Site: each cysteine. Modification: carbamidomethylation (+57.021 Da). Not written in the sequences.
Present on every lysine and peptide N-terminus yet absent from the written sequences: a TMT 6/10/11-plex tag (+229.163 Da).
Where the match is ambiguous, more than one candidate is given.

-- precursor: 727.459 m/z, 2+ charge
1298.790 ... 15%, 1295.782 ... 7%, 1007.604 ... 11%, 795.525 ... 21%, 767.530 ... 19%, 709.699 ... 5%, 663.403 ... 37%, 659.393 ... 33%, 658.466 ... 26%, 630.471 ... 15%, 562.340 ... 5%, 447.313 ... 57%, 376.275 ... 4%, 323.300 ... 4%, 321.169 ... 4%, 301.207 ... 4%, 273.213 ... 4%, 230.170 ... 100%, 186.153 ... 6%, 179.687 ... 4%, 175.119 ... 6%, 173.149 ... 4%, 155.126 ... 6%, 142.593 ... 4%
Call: AKHPDAK
Posterior probability: 99%
Chemical formula: C57[13C]12H115N14[15N]3O16
Theoretical neutral mass: 1452.9021 Da
Precursor neutral mass: 1452.903 Da
Order taken from the database: none
Fragment assignments: 230.17 [cleaved tag] | 273.21 [a1] | 301.21 [b1] | 376.28 [y1] | 447.31 [y2] | 562.34 [y3] | 630.47 [a2] | 658.47 [b2] | 659.39 [y4] | 767.53 [a3] | 795.53 [b3] | 1007.60 [b5]

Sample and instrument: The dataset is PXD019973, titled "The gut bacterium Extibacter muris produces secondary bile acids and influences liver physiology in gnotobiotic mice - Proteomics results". The sample derives from Mus musculus. The sample: material: liver. The proteins had been digested by trypsin. What were the spectra measured on? Q Exactive HF.